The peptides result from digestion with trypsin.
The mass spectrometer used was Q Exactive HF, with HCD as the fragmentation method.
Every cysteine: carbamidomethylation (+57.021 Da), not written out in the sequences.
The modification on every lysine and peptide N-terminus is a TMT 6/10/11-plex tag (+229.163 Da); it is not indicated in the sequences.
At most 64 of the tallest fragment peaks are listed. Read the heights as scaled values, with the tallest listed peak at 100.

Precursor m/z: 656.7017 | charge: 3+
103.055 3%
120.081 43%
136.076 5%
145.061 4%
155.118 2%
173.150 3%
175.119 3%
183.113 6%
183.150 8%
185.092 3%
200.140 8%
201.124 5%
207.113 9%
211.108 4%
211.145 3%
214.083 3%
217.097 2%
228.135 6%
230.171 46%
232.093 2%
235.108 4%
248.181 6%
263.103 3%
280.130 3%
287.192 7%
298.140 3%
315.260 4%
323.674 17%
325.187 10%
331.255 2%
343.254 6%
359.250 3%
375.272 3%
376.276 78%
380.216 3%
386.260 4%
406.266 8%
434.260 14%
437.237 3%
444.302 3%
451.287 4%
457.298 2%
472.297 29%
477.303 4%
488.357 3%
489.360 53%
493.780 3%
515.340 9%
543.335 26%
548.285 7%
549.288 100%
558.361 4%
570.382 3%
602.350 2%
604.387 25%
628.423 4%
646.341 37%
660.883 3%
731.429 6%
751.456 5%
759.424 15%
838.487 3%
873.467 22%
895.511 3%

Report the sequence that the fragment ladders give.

The precursor sits at m/z 656.7017 with charge 3+, so the neutral mass is 1967.083 Da.

We read the y series from the C-terminus, starting from water plus a proton (19.018):
y1 376.276: +357.258 = K(+229.16)
y2 489.360: +113.084 = L/I
y3 604.387: +115.027 = D
y4 751.456: +147.069 = F
y5 838.487: +87.031 = S
y6 895.511: +57.024 = G
From: last y ion; to: whole peptide (MH+); difference: 1072.58 = an unresolved gap

b series, read from the N-terminus, starting from a proton (1.007):
b1 287.192: +286.185 = G with the terminal +229.16
b2 434.260: +147.068 = F
b3 549.288: +115.028 = D
b4 646.341: +97.053 = P
b5 759.424: +113.083 = L/I
b6 873.467: +114.043 = N

From b 873.467, y 895.511 and the neutral mass: 200.12 = tentatively L/I + S, or T + V, order unknown

That gives GFDPLN[200.12 Da]GSFDLK; these steps do not settle the rest. I and L are not distinguished.

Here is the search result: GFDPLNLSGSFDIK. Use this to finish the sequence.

200.12 = LS (calculated 200.116)
Calculated mass 1967.077 Da; observed 1967.083 Da.

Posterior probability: 0.99
Peak assignments: 376.276 is y1, 489.360 is y2, 604.387 is y3, 751.456 is y4, 838.487 is y5, 895.511 is y6, 287.192 is b1, 434.260 is b2, 549.288 is b3, 646.341 is b4, 759.424 is b5, 873.467 is b6, 359.250 is y1-NH3, 406.266 is a2, 731.429 is a5, 145.061 is internal SG, 183.113 is internal LS-H2O, 183.150 is internal PL-CO, 200.140 is internal LN-CO, 201.124 is internal LS, 207.113 is internal SF-CO, 211.145 is internal PL, 214.083 is internal SGS-H2O, 217.097 is internal SF-H2O, 228.135 is internal LN, 232.093 is internal SGS, 235.108 is internal SF, 263.103 is internal FD, 325.187 is internal PLN, 120.081 is F immonium, 230.171 is whole tag